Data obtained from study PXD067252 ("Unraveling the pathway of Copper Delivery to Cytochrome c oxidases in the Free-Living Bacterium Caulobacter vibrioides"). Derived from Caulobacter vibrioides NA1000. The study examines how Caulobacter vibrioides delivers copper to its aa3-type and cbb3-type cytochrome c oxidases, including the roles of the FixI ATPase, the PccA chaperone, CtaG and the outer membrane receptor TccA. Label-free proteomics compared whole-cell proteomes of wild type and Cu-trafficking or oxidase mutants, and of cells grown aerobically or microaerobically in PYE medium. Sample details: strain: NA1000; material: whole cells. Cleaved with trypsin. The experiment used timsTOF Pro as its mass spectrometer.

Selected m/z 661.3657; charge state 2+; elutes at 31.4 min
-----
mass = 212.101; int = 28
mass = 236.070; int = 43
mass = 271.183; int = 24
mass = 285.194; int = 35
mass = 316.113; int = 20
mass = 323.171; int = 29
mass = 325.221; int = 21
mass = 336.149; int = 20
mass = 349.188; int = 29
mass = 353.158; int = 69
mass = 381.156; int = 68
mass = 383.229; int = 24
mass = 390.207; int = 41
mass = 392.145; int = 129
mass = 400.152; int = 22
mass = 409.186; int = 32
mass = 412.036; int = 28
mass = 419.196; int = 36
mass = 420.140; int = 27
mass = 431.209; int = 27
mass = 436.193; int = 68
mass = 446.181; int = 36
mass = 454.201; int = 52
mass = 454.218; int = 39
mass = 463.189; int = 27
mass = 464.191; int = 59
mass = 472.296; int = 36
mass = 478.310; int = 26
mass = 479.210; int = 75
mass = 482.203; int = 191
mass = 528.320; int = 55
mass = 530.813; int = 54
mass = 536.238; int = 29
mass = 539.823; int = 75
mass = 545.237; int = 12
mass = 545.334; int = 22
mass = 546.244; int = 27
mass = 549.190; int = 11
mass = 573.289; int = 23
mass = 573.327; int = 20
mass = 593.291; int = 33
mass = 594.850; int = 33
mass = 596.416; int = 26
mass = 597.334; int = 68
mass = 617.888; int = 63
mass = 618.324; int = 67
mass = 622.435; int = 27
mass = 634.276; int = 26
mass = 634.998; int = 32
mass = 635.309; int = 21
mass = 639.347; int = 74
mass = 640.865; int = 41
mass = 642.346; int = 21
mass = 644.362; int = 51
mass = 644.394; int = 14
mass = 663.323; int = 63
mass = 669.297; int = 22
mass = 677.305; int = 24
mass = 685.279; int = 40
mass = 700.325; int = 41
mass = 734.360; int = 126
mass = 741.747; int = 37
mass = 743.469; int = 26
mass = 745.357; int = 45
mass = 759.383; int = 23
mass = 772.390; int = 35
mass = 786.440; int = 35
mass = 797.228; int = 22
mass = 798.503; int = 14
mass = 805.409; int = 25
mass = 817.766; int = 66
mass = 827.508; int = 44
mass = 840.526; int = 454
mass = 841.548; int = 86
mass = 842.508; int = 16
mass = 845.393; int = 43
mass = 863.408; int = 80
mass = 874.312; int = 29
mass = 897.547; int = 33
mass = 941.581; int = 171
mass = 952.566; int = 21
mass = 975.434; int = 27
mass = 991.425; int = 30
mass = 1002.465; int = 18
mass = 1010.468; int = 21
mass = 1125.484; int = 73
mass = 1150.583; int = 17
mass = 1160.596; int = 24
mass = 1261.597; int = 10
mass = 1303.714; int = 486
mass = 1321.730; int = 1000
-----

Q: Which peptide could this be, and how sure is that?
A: {"AGDHTPVVSIGLR": "almost certain"}

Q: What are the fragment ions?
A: 353.16 a4, 381.16 b4, 383.23 int(PVVS), 454.20 a5, 464.19 b5-H2O, 482.20 b5, 528.32 y5-NH3, 530.81 y10-H2O 2+, 539.82 y10 2+, 545.33 y5, 597.33 y11 2+, 743.47 y7, 759.38 b8-H2O, 840.53 y8, 941.58 y9, 1321.73 p

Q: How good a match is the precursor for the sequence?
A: Calculation gives m/z 661.3648, hence an error of +1.4 ppm.

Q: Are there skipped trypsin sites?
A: No missed cleavages.

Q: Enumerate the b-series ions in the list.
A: b4 and b5.

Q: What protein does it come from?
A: cytochrome-c oxidase (coxC, A0A0H3CF49), residues 75 to 87.